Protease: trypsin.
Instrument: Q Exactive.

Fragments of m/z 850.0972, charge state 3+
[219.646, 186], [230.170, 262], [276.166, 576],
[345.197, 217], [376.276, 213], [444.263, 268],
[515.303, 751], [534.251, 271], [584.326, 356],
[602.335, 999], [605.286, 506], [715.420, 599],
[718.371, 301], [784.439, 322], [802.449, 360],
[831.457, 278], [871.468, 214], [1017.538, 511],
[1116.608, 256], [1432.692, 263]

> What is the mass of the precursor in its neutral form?
Neutral mass = 3 × (m/z − 1.00728) = 2547.270 Da.

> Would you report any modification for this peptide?
Yes, this peptide has a TMT 6/10/11-plex tag on the N-terminus.

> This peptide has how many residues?
Length: 21 residues.

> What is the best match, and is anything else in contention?
[TMT6plex]-DVASLSSQVQDTQELLAEETR, probability 0.99

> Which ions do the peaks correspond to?
276.166 -> y2, 534.251 -> y4, 605.286 -> y5, 718.371 -> y6, 831.457 -> y7, 1432.692 -> y12, 345.197 -> b1, 444.263 -> b2, 515.303 -> b3, 602.335 -> b4, 715.420 -> b5, 802.449 -> b6, 1017.538 -> b8, 1116.608 -> b9, 584.326 -> b4-18, 784.439 -> b6-18, 871.468 -> b7-18, 230.170 -> cleaved tag

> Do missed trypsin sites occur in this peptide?
No.

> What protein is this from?
Myosin-11a isoform X1 (myh11a, A0A8M9QFE6), residues 1316 to 1336.